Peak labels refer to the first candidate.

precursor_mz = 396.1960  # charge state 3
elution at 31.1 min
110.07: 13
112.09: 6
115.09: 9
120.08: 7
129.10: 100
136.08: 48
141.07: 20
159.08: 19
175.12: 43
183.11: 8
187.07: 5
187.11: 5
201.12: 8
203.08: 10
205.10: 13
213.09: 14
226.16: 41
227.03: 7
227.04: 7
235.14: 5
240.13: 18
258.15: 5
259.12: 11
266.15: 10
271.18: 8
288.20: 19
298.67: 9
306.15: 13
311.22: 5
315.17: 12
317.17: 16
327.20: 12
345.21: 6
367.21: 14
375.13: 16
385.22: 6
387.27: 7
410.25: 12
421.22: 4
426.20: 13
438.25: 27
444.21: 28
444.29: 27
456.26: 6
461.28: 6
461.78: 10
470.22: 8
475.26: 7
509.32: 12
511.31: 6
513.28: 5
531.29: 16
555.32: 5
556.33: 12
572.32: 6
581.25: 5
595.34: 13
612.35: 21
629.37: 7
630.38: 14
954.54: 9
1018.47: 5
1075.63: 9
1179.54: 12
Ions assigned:
y1	205.10
y2	306.15
y4	531.29
y4++	266.15
b2	187.07
b3	315.17
b4	444.21
y4-H2O	513.28
b4-H2O	426.20
a2	159.08
Peptide: GEKEPDPKTW
Conf.: confident, 99%
Molecular formula: C53H79N13O18 | Theoretical neutral mass: 1185.5666 Da | Error: -0.4 ppm | Backbone bonds with an ion: 6 of 9 | Taxon: Homo sapiens | Observed mass: 1185.566 Da
Apparently also in the isolation window: EVRAVGQGVLR (3+, m/z 395.23): y1 175.12, y2 288.20, b3 385.22, y3 387.27, y4 444.29, b4 456.26, b5 555.32, b6 612.35, y6 629.37

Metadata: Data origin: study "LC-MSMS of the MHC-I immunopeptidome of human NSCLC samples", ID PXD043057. Sample: Homo sapiens. The sample: material: lung tumor tissue; clinical group: non-small cell lung carcinoma; extract: MHC class I immunoprecipitation (W6/32), eluted peptides. Data were acquired on peptides that had not been treated with a protease. Instrument = orbitrap.